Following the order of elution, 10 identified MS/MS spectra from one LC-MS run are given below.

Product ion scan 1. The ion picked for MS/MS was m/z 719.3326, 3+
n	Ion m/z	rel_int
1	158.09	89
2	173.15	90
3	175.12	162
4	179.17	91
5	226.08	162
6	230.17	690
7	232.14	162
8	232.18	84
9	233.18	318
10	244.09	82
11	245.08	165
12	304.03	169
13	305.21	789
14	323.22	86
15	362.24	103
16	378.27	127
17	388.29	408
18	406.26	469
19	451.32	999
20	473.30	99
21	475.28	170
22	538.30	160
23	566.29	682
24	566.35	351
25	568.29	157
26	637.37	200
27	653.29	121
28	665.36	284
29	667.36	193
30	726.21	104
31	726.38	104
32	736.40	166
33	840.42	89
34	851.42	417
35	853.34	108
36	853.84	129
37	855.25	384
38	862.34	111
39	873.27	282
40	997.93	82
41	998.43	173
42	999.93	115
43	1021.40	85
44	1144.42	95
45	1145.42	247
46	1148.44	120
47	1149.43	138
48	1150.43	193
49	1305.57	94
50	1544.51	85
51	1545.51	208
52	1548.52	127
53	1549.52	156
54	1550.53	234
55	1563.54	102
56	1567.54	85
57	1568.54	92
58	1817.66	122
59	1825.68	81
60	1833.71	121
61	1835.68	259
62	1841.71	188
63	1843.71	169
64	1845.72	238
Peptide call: [+304.2071]-TC[+57.0215]VADENAENC[+57.0215]DK[+304.2071] and a sodium ion in place of a proton (+21.982 Da), position not fixed by the fragments - 0.90
Organism: Rattus norvegicus
Neutral mass: 2154.976 Da
Peak identities: tag ion 305.21, a1 378.27, b1 406.26, y1 451.32, a2 538.30, b2 566.29, y2 566.35, a3 637.37, y8^2 653.29, b3 665.36, y3 726.38, b4 736.40, y4 840.42, b5 851.42, y8 1305.57

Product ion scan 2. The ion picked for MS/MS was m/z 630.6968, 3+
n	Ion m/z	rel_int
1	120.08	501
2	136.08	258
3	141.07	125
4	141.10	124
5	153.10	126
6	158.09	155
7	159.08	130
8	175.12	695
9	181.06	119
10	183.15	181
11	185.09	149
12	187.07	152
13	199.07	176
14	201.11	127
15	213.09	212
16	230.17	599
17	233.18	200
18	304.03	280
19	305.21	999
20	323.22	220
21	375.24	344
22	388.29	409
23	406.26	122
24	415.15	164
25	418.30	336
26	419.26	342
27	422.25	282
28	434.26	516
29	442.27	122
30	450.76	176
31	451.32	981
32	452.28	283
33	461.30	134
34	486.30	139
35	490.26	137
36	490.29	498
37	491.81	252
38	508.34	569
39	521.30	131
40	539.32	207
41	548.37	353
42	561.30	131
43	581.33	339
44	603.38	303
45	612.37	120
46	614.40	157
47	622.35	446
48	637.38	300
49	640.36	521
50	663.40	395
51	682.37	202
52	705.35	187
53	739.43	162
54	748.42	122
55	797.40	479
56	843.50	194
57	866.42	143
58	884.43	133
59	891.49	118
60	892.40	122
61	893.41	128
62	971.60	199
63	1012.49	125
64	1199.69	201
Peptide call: [+304.2071]-LGRPDGVPMPDK[+304.2071] - 0.98
Elemental formula: C71[13C]14H142N18[15N]4O23S
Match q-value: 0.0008
Organism: Rattus norvegicus
Neutral mass: 1889.069 Da
Peak identities: tag ion 305.21, b1 418.30, b5^2 422.25, b6^2 450.76, y1 451.32, b3-NH3 614.40, y3 663.40, b5 843.50, y5 891.49

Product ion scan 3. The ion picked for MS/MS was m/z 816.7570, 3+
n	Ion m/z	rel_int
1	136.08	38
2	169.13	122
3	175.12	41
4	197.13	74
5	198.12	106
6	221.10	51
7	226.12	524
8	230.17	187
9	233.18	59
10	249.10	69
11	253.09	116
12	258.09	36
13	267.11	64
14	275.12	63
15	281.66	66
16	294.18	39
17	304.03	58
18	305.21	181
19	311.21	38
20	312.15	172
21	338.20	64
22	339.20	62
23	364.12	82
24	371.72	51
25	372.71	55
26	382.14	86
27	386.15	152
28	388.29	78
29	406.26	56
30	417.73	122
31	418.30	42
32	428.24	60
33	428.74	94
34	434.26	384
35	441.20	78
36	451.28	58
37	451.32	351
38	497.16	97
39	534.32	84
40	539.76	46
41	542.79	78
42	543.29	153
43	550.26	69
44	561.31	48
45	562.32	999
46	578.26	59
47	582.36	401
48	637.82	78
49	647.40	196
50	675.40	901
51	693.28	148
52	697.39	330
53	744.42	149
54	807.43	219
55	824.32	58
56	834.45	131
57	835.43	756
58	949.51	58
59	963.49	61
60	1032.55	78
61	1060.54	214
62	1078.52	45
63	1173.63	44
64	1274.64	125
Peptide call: [+304.2071]-EQIC[+57.0215]PQIPVDEHDMK[+304.2071] selected as M+1 - 0.99
Elemental formula: C93[13C]14H173N23[15N]4O33S2
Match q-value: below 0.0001
Organism: Rattus norvegicus
Neutral mass: 2447.249 Da (M+1 peak)
Peak identities: int(PV-CO) 169.13, int(PV) 197.13, int(PQ-CO) 198.12, int(PQ) 226.12, int(EH-H2O) 249.10, int(HD) 253.09, int(C[+57.0215]P) 258.09, int(EH) 267.11, tag ion 305.21, int(PVD) 312.15, int(PQI) 339.20, int(DEH-H2O) 364.12, int(DEH) 382.14, int(C[+57.0215]PQ) 386.15, a1 406.26, y4^2 417.73, b1 434.26, int(PVDE) 441.20, y1 451.32, int(DEHD) 497.16, a2 534.32, y6^2 539.76, b2 562.32, int(PVDEH) 578.26, y2 582.36, y8^2 637.82, a3 647.40, b3 675.40, int(PVDEHD) 693.28, y3 697.39, a4 807.43, y4 834.45, b4 835.43, y5 963.49, a6 1032.55, b6 1060.54, y6 1078.52, b7 1173.63, y8 1274.64

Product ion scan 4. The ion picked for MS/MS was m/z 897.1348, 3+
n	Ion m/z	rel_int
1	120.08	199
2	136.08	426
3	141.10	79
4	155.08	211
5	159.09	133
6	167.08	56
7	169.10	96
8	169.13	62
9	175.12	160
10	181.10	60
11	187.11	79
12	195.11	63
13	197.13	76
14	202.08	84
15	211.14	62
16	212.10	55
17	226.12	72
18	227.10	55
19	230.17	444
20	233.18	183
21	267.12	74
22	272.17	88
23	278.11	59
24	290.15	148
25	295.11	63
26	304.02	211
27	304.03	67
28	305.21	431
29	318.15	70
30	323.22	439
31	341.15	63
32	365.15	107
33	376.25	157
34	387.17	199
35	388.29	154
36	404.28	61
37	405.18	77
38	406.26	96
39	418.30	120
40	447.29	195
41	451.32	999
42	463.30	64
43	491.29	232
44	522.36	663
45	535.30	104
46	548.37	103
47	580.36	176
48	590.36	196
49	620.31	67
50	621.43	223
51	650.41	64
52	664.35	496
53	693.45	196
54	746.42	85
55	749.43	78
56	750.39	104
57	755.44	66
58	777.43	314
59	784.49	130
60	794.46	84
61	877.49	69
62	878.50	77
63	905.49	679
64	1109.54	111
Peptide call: [+304.2071]-TEELQPGYSVSNYMYVAK[+304.2071] selected as M+2 - 0.95
Elemental formula: C109[13C]14H189N23[15N]4O37S
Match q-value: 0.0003
Neutral mass: 2688.383 Da (M+2 peak)
Peak identities: imm(Y) 136.08, tag ion 305.21, int(PGY) 318.15, int(SNY) 365.15, int(PGYS) 405.18, b1 406.26, y1 451.32, y2 522.36, b2 535.30, y3 621.43, b3 664.35, a4 749.43, b4 777.43, y4 784.49, a5 877.49, a5+i 878.50, b5 905.49

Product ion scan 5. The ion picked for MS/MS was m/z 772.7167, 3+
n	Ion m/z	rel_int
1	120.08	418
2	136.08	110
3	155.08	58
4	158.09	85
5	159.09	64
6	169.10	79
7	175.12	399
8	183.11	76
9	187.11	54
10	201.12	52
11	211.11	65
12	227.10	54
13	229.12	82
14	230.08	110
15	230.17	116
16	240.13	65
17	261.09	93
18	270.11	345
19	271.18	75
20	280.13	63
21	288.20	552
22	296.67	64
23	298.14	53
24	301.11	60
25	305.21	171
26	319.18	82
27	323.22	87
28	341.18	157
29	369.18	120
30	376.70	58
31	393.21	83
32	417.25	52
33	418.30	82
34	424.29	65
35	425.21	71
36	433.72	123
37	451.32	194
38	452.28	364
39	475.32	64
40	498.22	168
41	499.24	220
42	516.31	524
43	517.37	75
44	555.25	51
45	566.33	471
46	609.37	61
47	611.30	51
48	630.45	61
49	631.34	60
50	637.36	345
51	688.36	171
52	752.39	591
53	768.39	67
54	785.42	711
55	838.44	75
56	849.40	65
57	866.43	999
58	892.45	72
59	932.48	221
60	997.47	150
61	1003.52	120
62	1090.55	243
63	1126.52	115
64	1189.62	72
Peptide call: [+304.2071]-FNADNMEVSAFPGDVEIR selected as M+1 - 0.99
Elemental formula: C95[13C]7H156N24[15N]2O33S
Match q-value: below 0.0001
Organism: Rattus norvegicus
Neutral mass: 2315.128 Da (M+1 peak)
Peak identities: imm(F) 120.08, int(PG) 155.08, y1-NH3 158.09, int(VS-H2O) 169.10, y1 175.12, int(VS) 187.11, int(EV-CO) 201.12, int(EV-H2O) 211.11, int(EV) 229.12, int(DN) 230.08, int(ME) 261.09, int(PGD) 270.11, y2-NH3 271.18, y2 288.20, int(NAD) 301.11, tag ion 305.21, int(PGDV) 369.18, y7^2 393.21, y3 417.25, a1 424.29, b1 452.28, int(PGDVE) 498.22, y4 516.31, b2 566.33, a3 609.37, int(PGDVEI) 611.30, y5 631.34, b3 637.36, y6 688.36, b4 752.39, y7-NH3 768.39, y7 785.42, a5 838.44, b5-NH3 849.40, b5 866.43, y8 932.48, b6 997.47, y9 1003.52, y10 1090.55, b7 1126.52, y11 1189.62

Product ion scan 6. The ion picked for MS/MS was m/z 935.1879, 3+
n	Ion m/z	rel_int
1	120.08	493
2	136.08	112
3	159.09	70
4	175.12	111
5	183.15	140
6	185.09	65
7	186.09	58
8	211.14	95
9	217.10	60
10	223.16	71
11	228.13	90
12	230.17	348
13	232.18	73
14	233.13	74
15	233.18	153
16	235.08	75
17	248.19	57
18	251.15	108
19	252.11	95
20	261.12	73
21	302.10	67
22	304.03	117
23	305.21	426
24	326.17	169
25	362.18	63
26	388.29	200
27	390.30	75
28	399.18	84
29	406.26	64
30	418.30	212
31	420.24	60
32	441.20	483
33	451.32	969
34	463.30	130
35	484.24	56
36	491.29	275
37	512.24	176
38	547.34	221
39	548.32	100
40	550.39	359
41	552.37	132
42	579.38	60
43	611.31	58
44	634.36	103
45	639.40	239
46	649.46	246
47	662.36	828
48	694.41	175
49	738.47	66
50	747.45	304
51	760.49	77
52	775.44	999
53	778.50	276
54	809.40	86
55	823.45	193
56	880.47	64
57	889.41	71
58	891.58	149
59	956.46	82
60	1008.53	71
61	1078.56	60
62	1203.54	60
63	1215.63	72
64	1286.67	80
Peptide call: [+304.2071]-WGNIPLDDAVQFNHLEVVK[+304.2071] selected as M+1 - 0.99
Elemental formula: C117[13C]14H202N28[15N]4O35
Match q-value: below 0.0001
Neutral mass: 2802.542 Da (M+1 peak)
Peak identities: imm(F) 120.08, imm(W) 159.09, int(IP-CO) 183.15, int(IP) 211.14, int(HL-CO) 223.16, int(NI) 228.13, int(HL) 251.15, int(NH) 252.11, int(DDA) 302.10, tag ion 305.21, int(PLD) 326.17, int(FNH) 399.18, int(PLDD) 441.20, y1 451.32, a1 463.30, b1 491.29, int(PLDDA) 512.24, b2 548.32, y2 550.39, int(PLDDAV) 611.31, a3 634.36, y3 649.46, b3 662.36, a4 747.45, y4-H2O 760.49, b4 775.44, y4 778.50, y5 891.58, b8 1215.63, b9 1286.67

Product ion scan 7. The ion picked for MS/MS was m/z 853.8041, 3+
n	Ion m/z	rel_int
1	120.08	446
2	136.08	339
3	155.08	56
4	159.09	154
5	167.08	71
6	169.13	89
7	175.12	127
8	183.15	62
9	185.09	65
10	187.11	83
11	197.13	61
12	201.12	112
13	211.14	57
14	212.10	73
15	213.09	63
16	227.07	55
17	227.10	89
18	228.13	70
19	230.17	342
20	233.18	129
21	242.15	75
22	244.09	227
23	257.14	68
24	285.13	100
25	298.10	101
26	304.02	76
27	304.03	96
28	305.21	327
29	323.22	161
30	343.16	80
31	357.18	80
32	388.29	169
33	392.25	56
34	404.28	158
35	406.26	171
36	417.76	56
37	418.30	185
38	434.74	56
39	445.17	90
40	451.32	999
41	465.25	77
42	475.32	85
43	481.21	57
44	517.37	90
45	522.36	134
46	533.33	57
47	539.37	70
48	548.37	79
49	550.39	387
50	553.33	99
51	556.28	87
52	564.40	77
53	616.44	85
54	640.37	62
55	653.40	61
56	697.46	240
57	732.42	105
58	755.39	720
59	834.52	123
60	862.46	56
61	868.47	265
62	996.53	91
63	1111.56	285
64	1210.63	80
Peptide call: [+304.2071]-TFSDIQDVQILC[+57.0215]HFVK[+304.2071] selected as M+1 - 0.99
Elemental formula: C104[13C]14H186N24[15N]4O32S
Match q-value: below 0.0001
Organism: Rattus norvegicus
Neutral mass: 2558.390 Da (M+1 peak)
Peak identities: imm(F) 120.08, int(VQ) 228.13, int(IQ) 242.15, int(QD) 244.09, int(HF-CO) 257.14, int(HF) 285.13, int(C[+57.0215]H) 298.10, tag ion 305.21, int(QDV) 343.16, int(DIQ) 357.18, b1 406.26, y4^2 417.76, int(C[+57.0215]HF) 445.17, y1 451.32, y2 550.39, b2 553.33, b3 640.37, y3 697.46, b4 755.39, y4 834.52, b5 868.47, b6 996.53, b7 1111.56, b8 1210.63

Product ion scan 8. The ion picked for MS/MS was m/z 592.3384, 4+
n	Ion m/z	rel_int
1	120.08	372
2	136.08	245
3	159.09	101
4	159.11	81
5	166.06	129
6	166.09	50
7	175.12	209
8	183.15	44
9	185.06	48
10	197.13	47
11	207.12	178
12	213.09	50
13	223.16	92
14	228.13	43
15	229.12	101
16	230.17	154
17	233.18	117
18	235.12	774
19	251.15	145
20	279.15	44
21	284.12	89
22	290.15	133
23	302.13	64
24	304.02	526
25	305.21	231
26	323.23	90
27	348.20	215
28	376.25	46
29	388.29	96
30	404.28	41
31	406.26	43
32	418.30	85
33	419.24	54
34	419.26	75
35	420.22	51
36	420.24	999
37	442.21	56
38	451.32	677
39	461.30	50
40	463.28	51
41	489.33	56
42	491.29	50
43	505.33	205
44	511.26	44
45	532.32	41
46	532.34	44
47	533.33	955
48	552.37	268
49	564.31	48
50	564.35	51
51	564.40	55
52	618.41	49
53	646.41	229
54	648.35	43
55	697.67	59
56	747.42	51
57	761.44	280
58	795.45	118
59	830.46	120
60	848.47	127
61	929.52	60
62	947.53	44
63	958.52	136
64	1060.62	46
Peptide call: [+304.2071]-DLLDSVLPHLYNETK[+304.2071] selected as M+1 - 0.99
Elemental formula: C95[13C]14H175N21[15N]4O32
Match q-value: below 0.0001
Organism: Rattus norvegicus
Neutral mass: 2365.324 Da (M+1 peak)
Peak identities: imm(Y) 136.08, int(PH-CO) 207.12, int(HL-CO) 223.16, int(LD) 229.12, int(PH) 235.12, int(HL) 251.15, int(DSV-H2O) 284.12, int(DSV) 302.13, tag ion 305.21, int(LPH) 348.20, b1 420.24, y1 451.32, a2 505.33, b2 533.33, y2 552.37, a3 618.41, b3 646.41, b4 761.44, y4 795.45, b5-H2O 830.46, b5 848.47, b6-H2O 929.52, b6 947.53, y5 958.52, b7 1060.62

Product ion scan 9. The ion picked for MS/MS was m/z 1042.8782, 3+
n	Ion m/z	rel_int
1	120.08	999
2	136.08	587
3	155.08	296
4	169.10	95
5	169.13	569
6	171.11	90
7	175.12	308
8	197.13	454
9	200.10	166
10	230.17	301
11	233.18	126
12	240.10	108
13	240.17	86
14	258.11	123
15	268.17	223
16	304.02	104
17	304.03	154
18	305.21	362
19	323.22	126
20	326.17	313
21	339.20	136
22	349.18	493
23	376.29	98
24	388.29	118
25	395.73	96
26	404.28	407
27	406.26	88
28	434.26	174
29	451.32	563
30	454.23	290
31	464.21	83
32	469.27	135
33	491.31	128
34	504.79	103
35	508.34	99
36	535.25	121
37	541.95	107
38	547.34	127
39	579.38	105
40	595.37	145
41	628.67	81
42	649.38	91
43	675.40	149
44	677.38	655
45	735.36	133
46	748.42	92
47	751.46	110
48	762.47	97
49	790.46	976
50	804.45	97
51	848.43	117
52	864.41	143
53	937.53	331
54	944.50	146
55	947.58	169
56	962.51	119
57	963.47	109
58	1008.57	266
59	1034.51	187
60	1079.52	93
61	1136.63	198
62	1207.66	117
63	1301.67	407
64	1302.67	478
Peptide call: [+304.2071]-VSGELFAQAPVEQYPGIAVETVADSSR selected as M+2 - 0.99
Elemental formula: C132[13C]7H219N33[15N]2O46
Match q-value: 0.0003
Organism: Rattus norvegicus
Neutral mass: 3125.613 Da (M+2 peak)
Peak identities: imm(F) 120.08, imm(Y) 136.08, int(PG) 155.08, int(AP) 169.10, int(PV-CO) 169.13, int(GI) 171.11, y1 175.12, int(PV) 197.13, int(AQ) 200.10, int(EQ-H2O) 240.10, int(EQ) 258.11, int(APV) 268.17, tag ion 305.21, int(PVE) 326.17, int(PGIA) 339.20, y3 349.18, a1 376.29, b1 404.28, int(PVEQ) 454.23, y4 464.21, b2 491.31, y5 535.25, a4 649.38, b4 677.38, y7 735.36, a5 762.47, b5 790.46, y8 864.41, b6 937.53, y9 963.47, b7 1008.57, y10 1034.51, b8 1136.63, b9 1207.66, y13 1301.67, y13+i 1302.67

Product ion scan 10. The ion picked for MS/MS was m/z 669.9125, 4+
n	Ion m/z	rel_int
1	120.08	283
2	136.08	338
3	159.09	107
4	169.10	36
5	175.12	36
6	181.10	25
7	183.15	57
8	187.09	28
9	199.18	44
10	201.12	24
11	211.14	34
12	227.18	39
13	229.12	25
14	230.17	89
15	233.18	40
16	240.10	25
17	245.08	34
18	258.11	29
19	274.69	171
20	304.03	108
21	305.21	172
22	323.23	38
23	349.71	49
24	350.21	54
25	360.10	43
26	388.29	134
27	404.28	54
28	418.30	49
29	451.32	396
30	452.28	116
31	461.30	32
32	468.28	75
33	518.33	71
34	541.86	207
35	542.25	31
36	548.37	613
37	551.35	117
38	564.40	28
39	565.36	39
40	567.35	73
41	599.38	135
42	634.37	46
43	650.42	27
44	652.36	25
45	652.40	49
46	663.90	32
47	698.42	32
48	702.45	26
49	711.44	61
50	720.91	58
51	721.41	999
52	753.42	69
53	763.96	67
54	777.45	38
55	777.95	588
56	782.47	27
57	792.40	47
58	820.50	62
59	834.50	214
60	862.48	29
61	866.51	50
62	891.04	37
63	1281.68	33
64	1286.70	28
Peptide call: [+304.2071]-FVVK[+304.2071]DEDLILLAYPK[+304.2071] selected as M+1 - 0.99
Elemental formula: C109[13C]21H210N20[15N]6O32
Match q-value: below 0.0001
Neutral mass: 2675.621 Da (M+1 peak)
Peak identities: imm(F) 120.08, imm(Y) 136.08, int(LI-CO) 199.18, int(DL-CO) 201.12, int(LI) 227.18, int(DL) 229.12, int(DE) 245.08, y2^2 274.69, tag ion 305.21, int(DED) 360.10, y1 451.32, b1 452.28, b4^2 541.86, y2 548.37, b2 551.35, b5^2 599.38, b3 650.42, b6^2 663.90, y3 711.44, b7^2 721.41, b8^2 777.95, y4 782.47, int(K[+304.2071]DED) 792.40, b9^2 834.50, b10^2 891.04

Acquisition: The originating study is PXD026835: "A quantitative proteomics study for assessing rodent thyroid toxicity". The sample is from Rattus norvegicus. Tissue lysed in RIPA buffer with inhibitors; SP3 digestion with trypsin; TMTpro 16-plex labelling; two fractions; nano-LC (UltiMate 3000, NanoMate ESI) on Q Exactive HF, top-15 data-dependent acquisition. Sample conditions: strain: Wistar (RjHan:WI), male; material: liver; fraction: 2. Protein digestion was performed with trypsin. Mass spectrometer Q Exactive HF, fragmentation HCD.